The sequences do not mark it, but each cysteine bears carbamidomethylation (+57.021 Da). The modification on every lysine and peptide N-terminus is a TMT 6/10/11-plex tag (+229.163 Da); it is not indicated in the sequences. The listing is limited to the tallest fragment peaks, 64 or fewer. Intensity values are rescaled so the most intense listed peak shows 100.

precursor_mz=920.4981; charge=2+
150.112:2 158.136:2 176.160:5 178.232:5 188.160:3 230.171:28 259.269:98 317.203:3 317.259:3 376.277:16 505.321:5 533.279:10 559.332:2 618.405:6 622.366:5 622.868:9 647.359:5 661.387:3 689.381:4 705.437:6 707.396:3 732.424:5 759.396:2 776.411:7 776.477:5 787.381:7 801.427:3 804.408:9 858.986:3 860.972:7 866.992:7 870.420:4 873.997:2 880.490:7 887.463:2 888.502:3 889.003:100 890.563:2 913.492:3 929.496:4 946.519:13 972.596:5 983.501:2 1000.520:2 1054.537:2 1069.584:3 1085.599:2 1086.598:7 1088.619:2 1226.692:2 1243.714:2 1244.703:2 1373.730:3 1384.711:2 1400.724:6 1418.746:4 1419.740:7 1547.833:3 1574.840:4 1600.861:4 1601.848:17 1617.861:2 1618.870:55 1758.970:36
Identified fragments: cleaved tag = 230.17; b1 = 317.20; y1 = 376.28; y2 = 505.32; b3 = 533.28; y3 = 618.41; a4 = 661.39; b4 = 689.38; y4 = 705.44; a5 = 776.41; y5 = 776.48; b5-NH3 = 787.38; b5 = 804.41; precursor-CH4SO++ = 888.50; y7-CH4SO = 972.60; b11-CH4SO = 1400.72
Shortlist:
  STDRDM(ox)IASLEK (90%)
PTMs: oxidation on M6; Formula: C71[13C]8H136N18[15N]2O27S; Error: +0.2 ppm; Matched intensity: 21%; Bonds covered: 9 of 11; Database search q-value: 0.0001; Observed mass: 1838.982 Da; Stretches of unproven order: T2-D3, M6-I7

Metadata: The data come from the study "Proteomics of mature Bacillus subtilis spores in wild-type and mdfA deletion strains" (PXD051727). The material is from Bacillus subtilis PY79. Conditions of this sample: strain: PY79; material: mature spores; extract: high pH reversed-phase peptide fraction; fraction: 3. Enzymatic digestion was performed using trypsin. Instrument: Orbitrap Fusion.